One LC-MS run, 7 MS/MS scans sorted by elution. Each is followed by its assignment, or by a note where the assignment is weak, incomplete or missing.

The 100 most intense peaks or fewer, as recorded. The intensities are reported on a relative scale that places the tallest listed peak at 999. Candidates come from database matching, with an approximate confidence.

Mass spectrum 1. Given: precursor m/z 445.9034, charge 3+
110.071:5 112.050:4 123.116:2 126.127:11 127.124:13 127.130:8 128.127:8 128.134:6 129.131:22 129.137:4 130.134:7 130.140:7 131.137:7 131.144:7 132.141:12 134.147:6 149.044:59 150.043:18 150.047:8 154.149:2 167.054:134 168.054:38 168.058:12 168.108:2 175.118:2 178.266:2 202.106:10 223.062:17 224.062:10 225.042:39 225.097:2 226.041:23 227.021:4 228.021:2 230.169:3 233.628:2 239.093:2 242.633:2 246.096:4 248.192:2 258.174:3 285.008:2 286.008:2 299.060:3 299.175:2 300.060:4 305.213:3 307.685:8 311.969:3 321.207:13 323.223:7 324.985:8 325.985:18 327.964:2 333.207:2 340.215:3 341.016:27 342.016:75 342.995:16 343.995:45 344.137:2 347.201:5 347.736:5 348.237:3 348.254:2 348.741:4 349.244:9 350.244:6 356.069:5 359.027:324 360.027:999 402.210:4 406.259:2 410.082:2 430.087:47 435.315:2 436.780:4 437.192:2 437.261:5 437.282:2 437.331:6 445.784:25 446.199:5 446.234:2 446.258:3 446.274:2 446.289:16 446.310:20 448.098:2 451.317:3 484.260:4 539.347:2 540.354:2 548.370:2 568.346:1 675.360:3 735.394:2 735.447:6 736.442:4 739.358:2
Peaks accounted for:
110.071 → imm. H
126.127 → tag reporter
127.124 → tag reporter
127.130 → tag reporter
128.127 → tag reporter
128.134 → tag reporter
129.131 → tag reporter
129.137 → tag reporter
130.134 → tag reporter
130.140 → tag reporter
131.137 → tag reporter
131.144 → tag reporter
132.141 → tag reporter
134.147 → tag reporter
175.118 → y1
233.628 → y4-18(2+)
242.633 → y4(2+)
299.175 → y5(2+)
305.213 → cleaved tag
347.201 → y3
406.259 → b1
484.260 → y4
675.360 → b4-64
739.358 → b4
Ranked matches:
1) (+304.21)-TM(+15.99)ADLHTAR [possible, 60%]

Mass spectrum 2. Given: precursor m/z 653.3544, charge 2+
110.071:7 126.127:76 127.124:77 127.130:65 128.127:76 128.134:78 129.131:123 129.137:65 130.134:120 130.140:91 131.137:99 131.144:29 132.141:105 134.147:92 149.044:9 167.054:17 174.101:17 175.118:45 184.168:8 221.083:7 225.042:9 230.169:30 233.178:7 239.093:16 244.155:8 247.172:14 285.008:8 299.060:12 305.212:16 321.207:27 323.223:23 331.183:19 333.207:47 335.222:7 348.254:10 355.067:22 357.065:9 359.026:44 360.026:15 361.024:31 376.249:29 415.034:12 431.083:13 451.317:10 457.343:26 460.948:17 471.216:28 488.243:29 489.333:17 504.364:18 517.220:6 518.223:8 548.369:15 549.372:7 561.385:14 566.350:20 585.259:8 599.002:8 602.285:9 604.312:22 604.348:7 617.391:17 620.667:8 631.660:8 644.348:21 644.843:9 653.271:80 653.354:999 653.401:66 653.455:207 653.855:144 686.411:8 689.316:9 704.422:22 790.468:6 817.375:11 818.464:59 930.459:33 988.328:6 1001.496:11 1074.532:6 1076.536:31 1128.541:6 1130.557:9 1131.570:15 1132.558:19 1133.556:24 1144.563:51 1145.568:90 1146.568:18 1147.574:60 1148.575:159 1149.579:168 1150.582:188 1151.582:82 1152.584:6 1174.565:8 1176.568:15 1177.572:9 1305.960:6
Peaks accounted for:
126.127 → tag reporter
127.124 → tag reporter
127.130 → tag reporter
128.127 → tag reporter
128.134 → tag reporter
129.131 → tag reporter
129.137 → tag reporter
130.134 → tag reporter
130.140 → tag reporter
131.137 → tag reporter
131.144 → tag reporter
132.141 → tag reporter
134.147 → tag reporter
175.118 → y1
305.212 → cleaved tag
348.254 → a1
376.249 → b1
471.216 → y4-17
488.243 → y4
489.333 → b2
585.259 → y5-17
602.285 → y5
617.391 → b3
644.348 → precursor-18(2+)
653.354 → precursor(2+)
653.855 → precursor(2+) M+1
686.411 → b4-18
689.316 → y6
704.422 → b4
790.468 → a5
817.375 → y7
818.464 → b5
930.459 → y8
Ranked matches:
1) (+304.21)-ALQSNPSER [confident, 99%]

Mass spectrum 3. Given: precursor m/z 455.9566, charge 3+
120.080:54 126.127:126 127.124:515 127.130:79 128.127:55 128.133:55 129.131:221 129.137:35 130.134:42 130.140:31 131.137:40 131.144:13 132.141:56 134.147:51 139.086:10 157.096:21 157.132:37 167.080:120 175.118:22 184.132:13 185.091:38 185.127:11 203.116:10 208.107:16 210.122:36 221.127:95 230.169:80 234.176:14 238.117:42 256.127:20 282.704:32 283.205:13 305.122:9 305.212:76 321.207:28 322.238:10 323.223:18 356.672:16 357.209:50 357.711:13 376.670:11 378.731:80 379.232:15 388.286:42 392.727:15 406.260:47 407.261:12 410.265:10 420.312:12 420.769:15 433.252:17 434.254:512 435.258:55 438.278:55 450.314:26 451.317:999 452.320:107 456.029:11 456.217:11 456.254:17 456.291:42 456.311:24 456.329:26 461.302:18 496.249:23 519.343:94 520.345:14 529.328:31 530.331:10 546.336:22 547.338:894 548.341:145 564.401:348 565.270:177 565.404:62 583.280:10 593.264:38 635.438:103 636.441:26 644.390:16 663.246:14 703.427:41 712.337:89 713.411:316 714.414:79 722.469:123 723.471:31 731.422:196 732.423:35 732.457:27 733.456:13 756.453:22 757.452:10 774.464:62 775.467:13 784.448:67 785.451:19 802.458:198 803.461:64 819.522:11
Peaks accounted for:
126.127 → tag reporter
127.124 → tag reporter
127.130 → tag reporter
128.127 → tag reporter
128.133 → tag reporter
129.131 → tag reporter
129.137 → tag reporter
130.134 → tag reporter
130.140 → tag reporter
131.137 → tag reporter
131.144 → tag reporter
132.141 → tag reporter
134.147 → tag reporter
157.096 → internal-PS-28
157.132 → internal-AL-28
167.080 → internal-PS-18
185.091 → internal-PS
185.127 → internal-AL
238.117 → internal-PSA-18
256.127 → internal-PSA
282.704 → y2(2+)
283.205 → y2(2+) M+1
305.212 → cleaved tag
406.260 → a1
407.261 → a1 M+1
410.265 → y5(2+)
434.254 → b1
435.258 → b1 M+1
451.317 → y1
452.320 → y1 M+1
519.343 → a2
520.345 → a2 M+1
529.328 → b2-18
530.331 → b2-18 M+1
547.338 → b2
548.341 → b2 M+1
564.401 → y2
565.404 → y2 M+1
635.438 → y3
636.441 → y3 M+1
644.390 → b3
703.427 → a4
713.411 → b4-18
714.414 → b4-18 M+1
722.469 → y4
723.471 → y4 M+1
731.422 → b4
732.423 → b4 M+1
774.464 → a5
775.467 → a5 M+1
784.448 → b5-18
785.451 → b5-18 M+1
802.458 → b5
803.461 → b5 M+1
819.522 → y5
Ranked matches:
1) (+304.21)-ELPSALK(+304.21) [unlikely, 35%]
2) (+304.21)-ELPSAIK(+304.21) [unlikely, 30%]
3) (+304.21)-EIPSALK(+304.21) [unlikely, 30%]
These differ only by I and L, which have the same mass.

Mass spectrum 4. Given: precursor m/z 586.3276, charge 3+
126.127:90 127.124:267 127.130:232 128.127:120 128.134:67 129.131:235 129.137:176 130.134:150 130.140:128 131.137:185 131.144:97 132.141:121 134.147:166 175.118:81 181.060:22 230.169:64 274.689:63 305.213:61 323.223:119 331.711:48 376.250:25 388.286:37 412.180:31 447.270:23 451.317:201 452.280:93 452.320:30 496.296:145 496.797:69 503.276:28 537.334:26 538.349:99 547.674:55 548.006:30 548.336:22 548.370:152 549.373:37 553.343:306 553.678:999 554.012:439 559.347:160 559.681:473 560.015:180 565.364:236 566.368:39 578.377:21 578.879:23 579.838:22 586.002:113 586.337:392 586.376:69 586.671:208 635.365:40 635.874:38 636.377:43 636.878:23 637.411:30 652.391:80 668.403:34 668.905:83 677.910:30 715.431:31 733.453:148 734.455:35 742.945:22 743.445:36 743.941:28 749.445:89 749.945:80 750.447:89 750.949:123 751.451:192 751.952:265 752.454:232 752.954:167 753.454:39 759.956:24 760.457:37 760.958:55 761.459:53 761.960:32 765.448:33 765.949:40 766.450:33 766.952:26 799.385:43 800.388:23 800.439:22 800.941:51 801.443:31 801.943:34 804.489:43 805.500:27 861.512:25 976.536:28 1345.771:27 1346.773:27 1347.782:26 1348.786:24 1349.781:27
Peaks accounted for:
126.127 → tag reporter
127.124 → tag reporter
127.130 → tag reporter
128.127 → tag reporter
128.134 → tag reporter
129.131 → tag reporter
129.137 → tag reporter
130.134 → tag reporter
130.140 → tag reporter
131.137 → tag reporter
131.144 → tag reporter
132.141 → tag reporter
134.147 → tag reporter
305.213 → cleaved tag
451.317 → y1
452.280 → b1
452.320 → y1 M+1
538.349 → y2
565.364 → b2
566.368 → b2 M+1
635.365 → y3-17
652.391 → y3
733.453 → b4
734.455 → b4 M+1
804.489 → b5
805.500 → b5 M+1
861.512 → b6
976.536 → b7
Ranked matches:
1) (+304.21)-FLPAAGDENSK(+304.21) [confident, 99%]

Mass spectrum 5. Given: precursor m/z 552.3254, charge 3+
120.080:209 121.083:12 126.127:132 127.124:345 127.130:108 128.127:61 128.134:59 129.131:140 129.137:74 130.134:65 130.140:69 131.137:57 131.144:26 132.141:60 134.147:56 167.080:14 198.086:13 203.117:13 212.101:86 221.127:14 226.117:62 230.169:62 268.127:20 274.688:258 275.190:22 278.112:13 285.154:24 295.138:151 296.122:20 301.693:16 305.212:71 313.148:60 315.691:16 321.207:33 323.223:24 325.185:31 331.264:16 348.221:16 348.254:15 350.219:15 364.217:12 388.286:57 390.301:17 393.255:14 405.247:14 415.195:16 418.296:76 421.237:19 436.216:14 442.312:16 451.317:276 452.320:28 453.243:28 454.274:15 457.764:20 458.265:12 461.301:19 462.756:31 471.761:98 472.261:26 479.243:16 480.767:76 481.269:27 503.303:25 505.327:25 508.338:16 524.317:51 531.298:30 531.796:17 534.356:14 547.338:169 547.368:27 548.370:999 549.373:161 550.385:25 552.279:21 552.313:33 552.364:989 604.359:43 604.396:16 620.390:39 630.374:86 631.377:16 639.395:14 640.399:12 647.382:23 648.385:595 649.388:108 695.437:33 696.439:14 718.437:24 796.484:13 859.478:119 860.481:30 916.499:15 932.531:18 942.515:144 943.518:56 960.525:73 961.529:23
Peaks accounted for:
120.080 → imm. F
121.083 → imm. F M+1
126.127 → tag reporter
127.124 → tag reporter
127.130 → tag reporter
128.127 → tag reporter
128.134 → tag reporter
129.131 → tag reporter
129.137 → tag reporter
130.134 → tag reporter
130.140 → tag reporter
131.137 → tag reporter
131.144 → tag reporter
132.141 → tag reporter
134.147 → tag reporter
212.101 → internal-PN
274.688 → y2(2+)
275.190 → y2(2+) M+1
295.138 → internal-TPN-18
305.212 → cleaved tag
313.148 → internal-TPN
348.221 → y3(2+)
390.301 → a1
418.296 → b1
451.317 → y1
452.320 → y1 M+1
547.338 → b2
548.370 → y2
549.373 → y2 M+1
620.390 → a3
630.374 → b3-18
631.377 → b3-18 M+1
648.385 → b3
649.388 → b3 M+1
695.437 → y3
696.439 → y3 M+1
796.484 → y4
859.478 → b5
860.481 → b5 M+1
932.531 → a6
942.515 → b6-18
943.518 → b6-18 M+1
960.525 → b6
961.529 → b6 M+1
Ranked matches:
1) (+304.21)-LETPNTFPK(+304.21) [confident, 99%]

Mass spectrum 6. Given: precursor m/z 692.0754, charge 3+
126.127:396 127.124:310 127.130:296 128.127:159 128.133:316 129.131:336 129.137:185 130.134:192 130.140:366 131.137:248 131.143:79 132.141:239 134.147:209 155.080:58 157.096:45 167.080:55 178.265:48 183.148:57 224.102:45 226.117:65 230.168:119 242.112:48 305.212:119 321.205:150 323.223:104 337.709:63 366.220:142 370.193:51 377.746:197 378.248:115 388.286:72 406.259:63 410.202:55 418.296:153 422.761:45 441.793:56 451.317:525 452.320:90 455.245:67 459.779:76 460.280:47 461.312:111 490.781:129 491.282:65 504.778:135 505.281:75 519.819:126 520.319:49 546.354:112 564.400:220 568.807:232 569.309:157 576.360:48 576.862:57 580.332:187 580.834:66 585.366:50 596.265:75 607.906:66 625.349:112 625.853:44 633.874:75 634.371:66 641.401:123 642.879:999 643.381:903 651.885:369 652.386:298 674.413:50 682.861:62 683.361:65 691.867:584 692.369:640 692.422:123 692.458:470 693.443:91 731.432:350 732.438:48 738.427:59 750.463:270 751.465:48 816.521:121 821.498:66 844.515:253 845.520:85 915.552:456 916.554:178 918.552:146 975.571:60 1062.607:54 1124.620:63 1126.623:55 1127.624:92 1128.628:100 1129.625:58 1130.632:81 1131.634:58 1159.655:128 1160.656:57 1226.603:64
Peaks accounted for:
126.127 → tag reporter
127.124 → tag reporter
127.130 → tag reporter
128.127 → tag reporter
128.133 → tag reporter
129.131 → tag reporter
129.137 → tag reporter
130.134 → tag reporter
130.140 → tag reporter
131.137 → tag reporter
131.143 → tag reporter
132.141 → tag reporter
134.147 → tag reporter
224.102 → internal-PSG-18
226.117 → internal-GPA
242.112 → internal-PSG
305.212 → cleaved tag
410.202 → internal-PSGPA
418.296 → b1
451.317 → y1
452.320 → y1 M+1
459.779 → y6(2+)
460.280 → y6(2+) M+1
546.354 → b2
564.400 → y2
580.332 → y9(2+)
580.834 → y9(2+) M+1
674.413 → b3
731.432 → b4
732.438 → b4 M+1
750.463 → y4
751.465 → y4 M+1
816.521 → a5
821.498 → y5
844.515 → b5
845.520 → b5 M+1
915.552 → b6
916.554 → b6 M+1
918.552 → y6
975.571 → y7
1062.607 → y8
1159.655 → y9
1160.656 → y9 M+1
Ranked matches:
1) (+304.21)-LQQGIAPSGPAGELK(+304.21) [confident, 99%]

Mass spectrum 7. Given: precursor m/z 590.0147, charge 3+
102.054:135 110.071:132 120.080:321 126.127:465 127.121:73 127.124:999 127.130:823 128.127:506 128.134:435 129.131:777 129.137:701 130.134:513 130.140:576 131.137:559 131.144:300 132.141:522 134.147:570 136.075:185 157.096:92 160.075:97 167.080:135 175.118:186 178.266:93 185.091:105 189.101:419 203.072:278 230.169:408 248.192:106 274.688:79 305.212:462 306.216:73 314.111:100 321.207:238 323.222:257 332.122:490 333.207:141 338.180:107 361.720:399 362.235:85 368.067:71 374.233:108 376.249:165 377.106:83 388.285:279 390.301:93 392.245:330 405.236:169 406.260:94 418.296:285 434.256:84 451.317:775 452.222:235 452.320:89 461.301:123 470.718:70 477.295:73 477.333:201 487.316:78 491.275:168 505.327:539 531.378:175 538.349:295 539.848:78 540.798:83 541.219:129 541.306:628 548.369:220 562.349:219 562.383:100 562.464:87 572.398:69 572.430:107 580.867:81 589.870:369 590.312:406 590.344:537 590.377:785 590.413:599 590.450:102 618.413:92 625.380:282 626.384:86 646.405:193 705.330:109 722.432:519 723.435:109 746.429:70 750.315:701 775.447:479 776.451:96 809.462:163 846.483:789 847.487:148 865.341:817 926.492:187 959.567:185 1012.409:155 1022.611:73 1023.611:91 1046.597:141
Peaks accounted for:
102.054 → imm. E
126.127 → tag reporter
127.121 → tag reporter
127.124 → tag reporter
127.130 → tag reporter
128.127 → tag reporter
128.134 → tag reporter
129.131 → tag reporter
129.137 → tag reporter
130.134 → tag reporter
130.140 → tag reporter
131.137 → tag reporter
131.144 → tag reporter
132.141 → tag reporter
134.147 → tag reporter
305.212 → cleaved tag
306.216 → cleaved tag M+1
361.720 → y4(2+)
390.301 → a1
405.236 → y5(2+)
418.296 → b1
451.317 → y1
452.320 → y1 M+1
531.378 → b2
538.349 → y2
618.413 → a3
625.380 → y3
626.384 → y3 M+1
646.405 → b3
722.432 → y4
723.435 → y4 M+1
775.447 → b4
776.451 → b4 M+1
809.462 → y5
846.483 → b5
847.487 → b5 M+1
959.567 → b6
1046.597 → b7
Ranked matches:
1) (+304.21)-LLDEALSPSSK(+304.21) [confident, 99%]

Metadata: Recorded for this sample: fraction: 7. Peptides were produced with trypsin as the protease. MS2 fragmentation method: HCD.